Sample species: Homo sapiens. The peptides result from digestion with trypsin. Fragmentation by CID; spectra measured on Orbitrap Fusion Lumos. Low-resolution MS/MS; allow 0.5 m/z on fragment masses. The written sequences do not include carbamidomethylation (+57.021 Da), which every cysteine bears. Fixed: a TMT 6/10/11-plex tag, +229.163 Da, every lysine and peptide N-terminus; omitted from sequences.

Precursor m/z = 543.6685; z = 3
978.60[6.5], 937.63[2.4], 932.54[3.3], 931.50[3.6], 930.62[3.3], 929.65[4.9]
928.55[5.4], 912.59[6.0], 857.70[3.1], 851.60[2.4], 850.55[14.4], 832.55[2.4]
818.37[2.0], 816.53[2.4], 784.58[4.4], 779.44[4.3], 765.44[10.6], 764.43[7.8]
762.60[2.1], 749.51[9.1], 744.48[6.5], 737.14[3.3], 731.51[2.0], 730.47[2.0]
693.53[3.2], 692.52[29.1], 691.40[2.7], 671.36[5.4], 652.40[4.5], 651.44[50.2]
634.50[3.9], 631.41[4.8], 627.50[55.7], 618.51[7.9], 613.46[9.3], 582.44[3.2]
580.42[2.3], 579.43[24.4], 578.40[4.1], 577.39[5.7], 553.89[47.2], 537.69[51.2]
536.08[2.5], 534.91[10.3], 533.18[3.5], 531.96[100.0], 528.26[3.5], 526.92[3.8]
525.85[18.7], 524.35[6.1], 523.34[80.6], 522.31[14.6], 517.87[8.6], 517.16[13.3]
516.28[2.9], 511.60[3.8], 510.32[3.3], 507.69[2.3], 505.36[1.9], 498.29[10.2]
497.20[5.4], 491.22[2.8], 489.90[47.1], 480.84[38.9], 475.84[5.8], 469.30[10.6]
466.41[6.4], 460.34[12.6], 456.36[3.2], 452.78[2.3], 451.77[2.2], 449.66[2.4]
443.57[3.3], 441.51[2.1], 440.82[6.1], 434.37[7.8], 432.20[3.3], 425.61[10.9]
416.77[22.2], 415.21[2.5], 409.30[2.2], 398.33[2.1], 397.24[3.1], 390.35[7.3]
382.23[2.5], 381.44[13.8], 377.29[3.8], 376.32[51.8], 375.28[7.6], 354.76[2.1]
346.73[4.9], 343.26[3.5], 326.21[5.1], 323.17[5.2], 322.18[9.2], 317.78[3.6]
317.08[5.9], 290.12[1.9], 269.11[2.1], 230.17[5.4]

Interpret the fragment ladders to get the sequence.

Precursor record: m/z 543.6685 | charge 3+ | neutral mass 1627.984 Da.

Here is the y series, read from the C-terminus and starting from water plus a proton (19.018):
y1 376.32: +357.30 = K(+229.16)
y2 523.34: +147.02 = F
y3 651.44: +128.10 = Q
y4 779.44: +128.00 = Q
y6 937.63: +158.19 = possibly A + S, or G + T
The whole peptide (MH+) lies 691.36 above the last y ion, matching residues not identified by this step

The b ladder begins at 1.007 (a proton) and is read from the N-terminus:
b2 466.41: +465.40 = possibly H + V, after taking off the terminal +229.16
b3 579.43: +113.02 = L/I
b4 692.52: +113.09 = L/I
b5 749.51: +56.99 = G
b6 850.55: +101.04 = T
b7 978.60: +128.05 = Q
Between the last b ion and the whole peptide (MH+ - H2O): 632.38 = residues not identified by this step

These singly charged ions give only part of the sequence: {465.40}LLGTQQFK. Read L as L or I.

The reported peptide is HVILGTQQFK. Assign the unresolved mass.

The gap of 465.40 is [TMT6plex]-HV, calculated 465.290.
Whole peptide: calculated 1627.982 Da, measured 1627.984.

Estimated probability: 0.99
Ions assigned: 376.32 -> y1; 523.34 -> y2; 651.44 -> y3; 779.44 -> y4; 440.82 -> y5²⁺; 937.63 -> y6; 469.30 -> y6²⁺; 525.85 -> y7²⁺; 582.44 -> y8²⁺; 466.41 -> b2; 579.43 -> b3; 692.52 -> b4; 749.51 -> b5; 850.55 -> b6; 425.61 -> b6²⁺; 978.60 -> b7; 489.90 -> b7²⁺; 553.89 -> b8²⁺; 627.50 -> b9²⁺; 505.36 -> y2-H2O; 460.34 -> y6-H2O²⁺; 416.77 -> b6-H2O²⁺; 480.84 -> b7-H2O²⁺; 537.69 -> precursor-H2O³⁺; 377.29 -> y1 isotope; 524.35 -> y2 isotope; 580.42 -> b3 isotope; 652.40 -> y3 isotope; 693.53 -> b4 isotope; 851.60 -> b6 isotope